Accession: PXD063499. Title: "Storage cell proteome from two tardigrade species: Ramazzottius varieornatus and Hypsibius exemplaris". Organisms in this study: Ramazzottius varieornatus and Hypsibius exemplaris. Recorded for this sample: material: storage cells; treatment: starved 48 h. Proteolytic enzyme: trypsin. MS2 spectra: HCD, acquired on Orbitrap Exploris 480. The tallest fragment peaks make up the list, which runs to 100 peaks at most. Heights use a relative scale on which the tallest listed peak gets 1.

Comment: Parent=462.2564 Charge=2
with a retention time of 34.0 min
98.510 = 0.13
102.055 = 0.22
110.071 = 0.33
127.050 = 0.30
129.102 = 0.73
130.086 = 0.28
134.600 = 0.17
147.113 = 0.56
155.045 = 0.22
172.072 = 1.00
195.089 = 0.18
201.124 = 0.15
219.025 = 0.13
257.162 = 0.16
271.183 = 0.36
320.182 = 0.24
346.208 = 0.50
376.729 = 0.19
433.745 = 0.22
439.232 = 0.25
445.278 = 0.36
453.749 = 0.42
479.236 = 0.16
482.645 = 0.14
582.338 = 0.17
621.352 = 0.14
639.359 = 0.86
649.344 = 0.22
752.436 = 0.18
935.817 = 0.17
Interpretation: GNLGHVAQK (confidence 0.99)
Modified residues: none; Monoisotopic mass: 922.4985 Da; Intensity explained: 78%; Bond coverage: 8 of 8; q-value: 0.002
Fragment matches: imm(H) 110.071; y1-H2O 129.102; y1-NH3 130.086; y1 147.113; b2-NH3 155.045; b2 172.072; internal GH 195.089; a3 257.162; y6++ 320.182; y3 346.208; y7++ 376.729; y8++ 433.745; y4 445.278; precursor-NH3++ 453.749; b5 479.236; y5 582.338; a7 621.352; y6 639.359; b7 649.344; y7 752.436